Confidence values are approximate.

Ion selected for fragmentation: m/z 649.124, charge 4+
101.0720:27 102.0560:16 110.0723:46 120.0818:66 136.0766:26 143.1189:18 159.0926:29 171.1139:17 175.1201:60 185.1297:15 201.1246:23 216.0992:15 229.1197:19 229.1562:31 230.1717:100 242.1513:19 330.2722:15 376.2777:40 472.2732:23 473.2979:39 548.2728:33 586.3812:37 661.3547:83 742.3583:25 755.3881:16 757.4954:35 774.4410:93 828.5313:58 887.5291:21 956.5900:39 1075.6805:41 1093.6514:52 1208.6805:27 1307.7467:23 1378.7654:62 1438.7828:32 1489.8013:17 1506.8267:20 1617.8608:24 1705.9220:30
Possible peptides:
#1 LDK[TMT6plex]SQAAVLMVDHQAGLLSLVR (prob. 99%)
Modifications: a TMT 6/10/11-plex tag on K3
Bond coverage: 11 of 21
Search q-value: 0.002
What each peak is:
mz,ion
101.0720,imm. Q
110.0723,imm. H
175.1201,y1
201.1246,a2
229.1197,b2
230.1717,tag ion
242.1513,internal AAV
472.2732,b7(2+)
586.3812,b3
757.4954,y7
828.5313,y8
956.5900,y9
1093.6514,y10
1208.6805,y11
1307.7467,y12
1438.7828,y13

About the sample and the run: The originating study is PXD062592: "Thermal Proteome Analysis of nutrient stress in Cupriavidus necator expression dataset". Origin (species): Cupriavidus necator H16. Sample conditions: strain: H16; material: cells. The digest was prepared with trypsin. Measurements were performed with Q Exactive as the instrument. Charge deconvolution was applied to those fragments whose charge was readable.